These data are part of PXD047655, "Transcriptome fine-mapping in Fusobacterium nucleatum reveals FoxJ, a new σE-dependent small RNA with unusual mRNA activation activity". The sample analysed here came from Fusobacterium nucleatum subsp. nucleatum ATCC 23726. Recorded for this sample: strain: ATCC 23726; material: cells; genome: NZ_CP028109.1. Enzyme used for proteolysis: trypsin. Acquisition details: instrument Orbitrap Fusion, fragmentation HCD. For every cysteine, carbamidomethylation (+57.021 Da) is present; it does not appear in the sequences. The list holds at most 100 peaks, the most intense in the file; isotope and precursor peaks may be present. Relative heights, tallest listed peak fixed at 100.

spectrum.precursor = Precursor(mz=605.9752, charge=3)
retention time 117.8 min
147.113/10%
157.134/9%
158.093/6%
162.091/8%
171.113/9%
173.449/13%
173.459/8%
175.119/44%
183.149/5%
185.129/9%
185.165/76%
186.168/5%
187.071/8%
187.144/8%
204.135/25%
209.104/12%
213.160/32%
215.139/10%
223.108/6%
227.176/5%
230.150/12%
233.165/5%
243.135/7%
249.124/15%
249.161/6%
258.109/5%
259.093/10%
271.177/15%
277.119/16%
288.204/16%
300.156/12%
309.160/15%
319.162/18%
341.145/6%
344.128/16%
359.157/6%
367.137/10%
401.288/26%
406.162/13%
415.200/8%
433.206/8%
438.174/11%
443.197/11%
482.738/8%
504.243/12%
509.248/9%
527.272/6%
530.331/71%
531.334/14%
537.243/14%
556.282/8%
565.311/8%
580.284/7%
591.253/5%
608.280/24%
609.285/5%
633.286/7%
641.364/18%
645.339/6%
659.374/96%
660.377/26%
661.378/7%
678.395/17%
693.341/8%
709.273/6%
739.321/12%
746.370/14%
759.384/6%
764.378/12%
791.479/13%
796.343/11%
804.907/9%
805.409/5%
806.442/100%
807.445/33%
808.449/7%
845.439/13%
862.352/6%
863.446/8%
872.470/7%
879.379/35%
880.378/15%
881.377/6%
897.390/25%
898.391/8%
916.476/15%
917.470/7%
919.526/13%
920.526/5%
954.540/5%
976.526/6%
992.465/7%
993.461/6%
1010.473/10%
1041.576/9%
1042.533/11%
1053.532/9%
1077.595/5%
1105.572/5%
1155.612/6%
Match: GLDNHAMGTLFEEIIR 0.99
Modified residues: none | Formula: C79H126N22O25S | Calculated monoisotopic mass: 1814.8985 Da | Backbone bonds with an ion: 12 of 15 | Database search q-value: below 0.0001 | Protein: site-specific DNA-methyltransferase (adenine-specific) (hsdM, D5RDS5) | Location: 171-186 | Species: Fusobacterium nucleatum | Precursor neutral mass: 1814.904 Da | Order not fixed by the main ion series: G1-L2, D3-H5
Peak labels: 158.093 [y1-NH3], 171.113 [b2], 175.119 [y1], 187.144 [int(TL-CO)], 209.104 [int(HA)], 215.139 [int(TL)], 227.176 [int(II)], 243.135 [int(EI)], 249.124 [int(FE-CO)], 259.093 [int(EE)], 271.177 [y2-NH3], 277.119 [int(FE)], 288.204 [y2], 367.137 [int(DNH)], 401.288 [y3], 406.162 [int(FEE)], 438.174 [int(DNHA)], 509.248 [a5], 530.331 [y4], 531.334 [y4 iso1], 537.243 [b5], 580.284 [a6], 591.253 [b6-NH3], 608.280 [b6], 609.285 [b6 iso1], 641.364 [y5-H2O], 659.374 [y5], 660.377 [y5 iso1], 661.378 [y5 iso2], 739.321 [b7], 796.343 [b8], 806.442 [y6], 807.445 [y6 iso1], 808.449 [y6 iso2], 879.379 [b9-H2O], 880.378 [b9-H2O iso1], 881.377 [b9-H2O iso2], 897.390 [b9], 898.391 [b9 iso1], 919.526 [y7], 920.526 [y7 iso1], 992.465 [b10-H2O], 993.461 [b10-H2O iso1], 1010.473 [b10], 1077.595 [y9]